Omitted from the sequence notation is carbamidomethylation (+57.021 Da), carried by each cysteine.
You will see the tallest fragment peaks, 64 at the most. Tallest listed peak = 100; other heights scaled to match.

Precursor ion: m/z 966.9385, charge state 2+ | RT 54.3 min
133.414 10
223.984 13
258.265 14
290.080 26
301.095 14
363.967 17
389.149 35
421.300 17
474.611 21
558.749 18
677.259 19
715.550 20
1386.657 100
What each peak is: y12 (1386.66), b2 (290.08), b3 (389.15)
Top candidate: CEVSAPTEQGQNLQEDK
Probability: 60%
Next best: other (confidence 40%)
Neutral mass: 1931.862 Da

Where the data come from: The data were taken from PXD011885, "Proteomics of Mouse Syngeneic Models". Source organism: Mus musculus. Sample details: strain: F9; tumor type: teratocarcinoma; extract: membrane-enriched fraction. Digestion of the proteins employed trypsin. Instrument: Q Exactive, HCD.